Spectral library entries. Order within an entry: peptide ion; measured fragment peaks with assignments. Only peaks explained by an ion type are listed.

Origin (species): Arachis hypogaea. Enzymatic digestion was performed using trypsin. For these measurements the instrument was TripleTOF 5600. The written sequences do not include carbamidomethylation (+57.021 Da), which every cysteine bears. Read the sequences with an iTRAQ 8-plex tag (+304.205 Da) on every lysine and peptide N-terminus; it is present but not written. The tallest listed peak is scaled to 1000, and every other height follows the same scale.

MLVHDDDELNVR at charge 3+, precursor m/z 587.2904
#1 mz: 110.071, int: 1000 (immonium H)
#2 mz: 158.091, int: 142 (y1-NH3)
#3 mz: 175.120, int: 221 (y1)
#4 mz: 408.260, int: 103 (a1)
#5 mz: 436.254, int: 482 (b1)
#6 mz: 501.322, int: 87 (y4)
#7 mz: 549.336, int: 182 (b2)
#8 mz: 556.751, int: 97 (y9++)
#9 mz: 630.356, int: 197 (y5)
#10 mz: 648.402, int: 292 (b3)
#11 mz: 745.386, int: 95 (y6)
#12 mz: 860.406, int: 157 (y7)
#13 mz: 975.456, int: 220 (y8)
#14 mz: 1112.488, int: 79 (y9)
Assignment confidence: confident, 99%

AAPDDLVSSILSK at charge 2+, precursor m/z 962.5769
#1 mz: 305.210, int: 509 (tag ion)
#2 mz: 376.255, int: 915 (b1)
#3 mz: 447.284, int: 864 (b2)
#4 mz: 451.311, int: 1000 (y1)
#5 mz: 538.345, int: 455 (y2)
#6 mz: 651.433, int: 543 (y3)
#7 mz: 774.404, int: 726 (b5)
#8 mz: 887.485, int: 552 (b6)
#9 mz: 1150.714, int: 328 (y8)
Assignment confidence: confident, 99%

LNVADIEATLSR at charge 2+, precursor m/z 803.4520
#1 mz: 175.119, int: 282 (y1)
#2 mz: 245.121, int: 131 (y2-NH3)
#3 mz: 305.213, int: 227 (tag ion)
#4 mz: 375.236, int: 107 (y3)
#5 mz: 390.297, int: 177 (a1)
#6 mz: 418.293, int: 1000 (b1)
#7 mz: 547.323, int: 329 (y5)
#8 mz: 631.407, int: 247 (b3)
#9 mz: 676.365, int: 109 (y6)
#10 mz: 702.445, int: 145 (b4)
#11 mz: 789.446, int: 766 (y7)
#12 mz: 794.933, int: 99 (precursor-NH3++)
#13 mz: 817.465, int: 386 (b5)
#14 mz: 904.466, int: 148 (y8)
#15 mz: 975.522, int: 301 (y9)
#16 mz: 1074.567, int: 164 (y10)
#17 mz: 1171.608, int: 92 (y11-NH3)
#18 mz: 1188.621, int: 846 (y11)
Assignment confidence: confident, 99%